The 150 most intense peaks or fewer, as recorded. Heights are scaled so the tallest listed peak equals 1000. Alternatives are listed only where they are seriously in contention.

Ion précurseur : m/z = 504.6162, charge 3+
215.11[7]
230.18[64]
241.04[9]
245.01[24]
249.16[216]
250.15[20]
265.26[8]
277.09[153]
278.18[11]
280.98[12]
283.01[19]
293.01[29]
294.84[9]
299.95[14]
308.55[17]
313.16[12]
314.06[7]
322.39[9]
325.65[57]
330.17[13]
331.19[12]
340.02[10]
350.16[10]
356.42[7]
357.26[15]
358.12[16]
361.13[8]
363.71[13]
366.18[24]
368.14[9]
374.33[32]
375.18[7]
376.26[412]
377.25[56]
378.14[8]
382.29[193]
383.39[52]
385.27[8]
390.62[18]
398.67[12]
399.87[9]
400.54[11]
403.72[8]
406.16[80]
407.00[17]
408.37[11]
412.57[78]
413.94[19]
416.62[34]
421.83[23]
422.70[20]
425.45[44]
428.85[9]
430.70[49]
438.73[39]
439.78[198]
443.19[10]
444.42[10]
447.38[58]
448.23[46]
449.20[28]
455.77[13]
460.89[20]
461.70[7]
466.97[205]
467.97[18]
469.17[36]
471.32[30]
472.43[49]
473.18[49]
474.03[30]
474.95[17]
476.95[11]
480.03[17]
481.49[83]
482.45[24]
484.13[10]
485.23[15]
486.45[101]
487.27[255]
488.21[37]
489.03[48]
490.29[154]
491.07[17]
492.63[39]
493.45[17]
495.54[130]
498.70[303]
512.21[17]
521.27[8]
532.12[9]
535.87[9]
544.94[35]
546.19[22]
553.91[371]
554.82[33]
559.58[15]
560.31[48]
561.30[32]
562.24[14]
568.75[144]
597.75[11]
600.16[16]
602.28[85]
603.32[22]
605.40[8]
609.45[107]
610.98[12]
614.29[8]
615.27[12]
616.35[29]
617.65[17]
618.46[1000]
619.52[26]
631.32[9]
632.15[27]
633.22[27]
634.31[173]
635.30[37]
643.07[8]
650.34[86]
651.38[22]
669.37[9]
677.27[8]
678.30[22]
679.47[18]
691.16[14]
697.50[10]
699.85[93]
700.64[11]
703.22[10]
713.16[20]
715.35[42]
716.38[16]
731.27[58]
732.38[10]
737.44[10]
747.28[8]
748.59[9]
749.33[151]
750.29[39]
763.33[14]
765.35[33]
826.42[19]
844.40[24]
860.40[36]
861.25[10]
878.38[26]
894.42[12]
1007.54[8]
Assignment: IYEK[TMT6plex]DEEK[TMT6plex]
Assignment confidence: 99%
Next best: none found
PTMs: a TMT 6/10/11-plex tag on K4 and a TMT 6/10/11-plex tag on K8 | Precursor mass error: -1.1 ppm | Bond coverage: 6 of 7 | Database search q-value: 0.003 | Protein's organism: Homo sapiens | Neutral mass: 1510.827 Da | Order not shown by the fragments: none
Peak assignments: [(249.16, "a2"), (277.09, "b2"), (376.26, "y1"), (377.25, "y1 iso1"), (382.29, "b4(2+)"), (406.16, "b3"), (407.00, "b3 iso1"), (439.78, "b5(2+)"), (466.97, "y7(3+)"), (487.27, "y2-H2O"), (498.70, "p-H2O(3+)"), (553.91, "y5(2+)"), (568.75, "b7(2+)"), (609.45, "y6-H2O(2+)"), (616.35, "y3-H2O"), (618.46, "y6(2+)"), (634.31, "y3"), (635.30, "y3 iso1"), (699.85, "y7(2+)"), (749.33, "y4"), (750.29, "y4 iso1"), (860.40, "b5-H2O"), (861.25, "b5-H2O iso1"), (878.38, "b5")]

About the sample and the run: Organism(s): Homo sapiens. Sample conditions: strain: SH-SY5Y; material: cell lysate; extract: streptavidin enrichment of probe-labelled proteins. Proteolytic enzyme: trypsin. Fragmentation was carried out by CID, with Orbitrap Fusion Lumos as the instrument. Fragment masses are of low resolution, good to about 0.5 m/z.